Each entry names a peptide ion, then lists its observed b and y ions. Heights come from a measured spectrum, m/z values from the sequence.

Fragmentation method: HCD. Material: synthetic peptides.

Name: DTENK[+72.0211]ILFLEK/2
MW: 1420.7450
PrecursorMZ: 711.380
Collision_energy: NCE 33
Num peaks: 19
147.113 381 y1
217.082 288 b2
276.155 509 y2
346.124 81 b3
387.187 20 b6++
389.239 637 y3
460.167 176 b4
481.800 39 y7++
536.308 914 y4
538.821 21 y8++
649.392 999 y5
660.284 409 b5
762.476 846 y6
773.368 73 b6
886.452 32 b7
962.592 363 y7
1033.520 22 b8
1076.635 448 y8
1205.678 245 y9

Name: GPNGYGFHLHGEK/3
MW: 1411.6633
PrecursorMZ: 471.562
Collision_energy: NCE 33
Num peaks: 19
147.113 870 y1
155.081 494 b2
167.092 12 y3++
235.622 43 y4++
276.155 135 y2
292.164 45 y5++
333.177 908 y3
360.693 308 y6++
434.227 132 y7++
462.738 542 y8++
470.236 999 y4
544.270 433 y9++
572.780 866 y10++
583.320 665 y5
720.379 701 y6
867.447 262 y7
924.469 854 y8
1087.532 85 y9
1144.553 107 y10

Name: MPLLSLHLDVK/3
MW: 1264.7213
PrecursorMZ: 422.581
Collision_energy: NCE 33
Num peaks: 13
147.113 999 y1
246.181 993 y2
306.179 120 y5++
361.208 235 y3
406.237 180 y7++
462.779 99 y8++
474.292 299 y4
519.321 101 y9++
611.351 443 y5
724.435 169 y6
811.467 515 y7
924.551 488 y8
1037.635 241 y9

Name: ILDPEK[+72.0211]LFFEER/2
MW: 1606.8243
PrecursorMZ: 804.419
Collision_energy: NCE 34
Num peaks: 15
175.119 203 y1
227.175 152 b2
304.162 179 y2
342.202 121 b3
433.204 90 y3
580.273 186 y4
633.822 323 y9++
727.341 448 y5
768.414 35 b6
840.425 453 y6
1040.541 363 y7
1169.584 215 y8
1266.636 999 y9
1381.663 391 y10
1494.747 41 y11

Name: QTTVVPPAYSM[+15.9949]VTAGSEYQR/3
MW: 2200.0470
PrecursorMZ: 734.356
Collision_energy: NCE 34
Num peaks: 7
175.119 999 y1
230.114 338 b2
331.161 715 b3
430.230 194 b4
466.241 203 y3
626.351 146 b6
810.374 344 y7

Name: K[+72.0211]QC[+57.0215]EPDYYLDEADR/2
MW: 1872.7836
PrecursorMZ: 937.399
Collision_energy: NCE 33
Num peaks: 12
175.119 376 y1
290.146 31 y2
329.182 450 b2
361.183 120 y3
490.226 344 y4
605.253 115 y5
718.337 149 y6
881.400 127 y7
1044.463 384 y8
1159.490 54 y9
1256.543 999 y10
1385.586 143 y11

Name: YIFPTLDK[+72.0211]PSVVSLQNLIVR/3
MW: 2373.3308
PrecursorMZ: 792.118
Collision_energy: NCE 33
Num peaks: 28
175.119 268 y1
274.187 145 y2
277.155 416 b2
387.271 170 y3
424.223 84 b3
500.355 87 y4
521.276 20 b4
525.779 24 b8++
614.398 299 y5
622.324 31 b5
662.901 26 y12++
667.356 13 b11++
735.408 54 b6
742.457 535 y6
820.473 27 y14++
850.435 46 b7
855.541 273 y7
942.573 999 y8
976.065 18 y17++
1041.641 652 y9
1050.551 202 b8
1140.710 125 y10
1227.742 99 y11
1234.635 30 b10
1324.795 347 y12
1333.704 41 b11
1524.911 40 y13
1639.938 16 y14

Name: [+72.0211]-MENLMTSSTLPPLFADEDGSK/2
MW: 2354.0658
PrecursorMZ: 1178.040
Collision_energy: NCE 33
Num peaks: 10
147.113 50 y1
234.145 82 y2
291.166 113 y3
406.193 87 y4
535.236 112 y5
650.263 146 y6
721.300 202 y7
868.368 171 y8
1078.505 166 y10
1175.558 999 y11

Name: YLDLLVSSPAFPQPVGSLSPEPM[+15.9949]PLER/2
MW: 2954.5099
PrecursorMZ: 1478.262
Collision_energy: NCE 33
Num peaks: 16
175.119 285 y1
277.155 195 b2
304.162 97 y2
392.182 999 b3
505.266 509 b4
514.298 277 y4
618.350 322 b5
717.418 183 b6
758.387 298 y6
762.890 92 y14++
984.482 268 y8
984.498 268 y18++
1071.514 144 y9
1328.651 91 y12
1524.773 289 y14
1749.884 228 y16

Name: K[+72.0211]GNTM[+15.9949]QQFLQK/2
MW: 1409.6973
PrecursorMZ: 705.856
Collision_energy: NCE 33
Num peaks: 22
147.113 375 y1
258.145 999 b2
275.171 455 y2
372.188 532 b3
374.668 22 b6++
388.255 445 y3
438.698 60 b7++
473.235 164 b4
512.232 62 b8++
535.324 550 y4
568.774 27 b9++
620.271 93 b5
663.382 259 y5
748.329 98 b6
791.441 269 y6
876.388 160 b7
938.476 240 y7
1023.456 88 b8
1039.524 250 y8
1136.541 105 b9
1153.567 227 y9
1210.589 326 y10